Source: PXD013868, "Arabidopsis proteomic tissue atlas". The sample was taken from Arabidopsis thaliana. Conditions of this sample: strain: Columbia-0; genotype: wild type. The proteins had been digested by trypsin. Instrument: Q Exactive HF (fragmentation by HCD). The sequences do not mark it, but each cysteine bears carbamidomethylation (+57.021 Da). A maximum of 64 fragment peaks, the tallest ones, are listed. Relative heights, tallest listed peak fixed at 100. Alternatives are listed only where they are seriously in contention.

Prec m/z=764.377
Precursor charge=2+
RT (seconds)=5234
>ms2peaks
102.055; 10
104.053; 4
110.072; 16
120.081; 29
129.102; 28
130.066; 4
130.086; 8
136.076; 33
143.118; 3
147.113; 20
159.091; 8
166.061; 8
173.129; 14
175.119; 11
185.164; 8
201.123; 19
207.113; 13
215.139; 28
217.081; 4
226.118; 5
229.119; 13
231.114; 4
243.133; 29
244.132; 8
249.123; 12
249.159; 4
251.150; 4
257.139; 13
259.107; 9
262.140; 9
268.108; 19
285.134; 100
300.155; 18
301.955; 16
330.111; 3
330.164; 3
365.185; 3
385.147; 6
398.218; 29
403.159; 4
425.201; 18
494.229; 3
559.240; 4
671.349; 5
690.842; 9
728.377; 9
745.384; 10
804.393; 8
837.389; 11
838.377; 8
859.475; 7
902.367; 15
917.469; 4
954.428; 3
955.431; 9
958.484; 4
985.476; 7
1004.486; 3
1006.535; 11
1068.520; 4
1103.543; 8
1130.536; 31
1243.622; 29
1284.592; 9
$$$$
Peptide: FHIGDSLSFVYDK (99%)
Modifications: none
Formula: C72H102N16O21
Theoretical neutral mass: 1526.7405 Da
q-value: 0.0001
Neutral mass: 1526.739 Da
Ion assignments: 147.113: y1; 262.140: y2; 425.201: y3; 958.484: y8; 1130.536: y10; 1243.622: y11; 690.842: y12++; 285.134: b2; 398.218: b3; 1004.486: b9; 1103.543: b10; 129.102: y1-H2O; 130.086: y1-NH3; 244.132: y2-H2O; 257.139: a2; 173.129: int(SL-CO); 201.123: int(SL); 251.150: int(HI); 110.072: imm. H; 120.081: imm. F; 136.076: imm. Y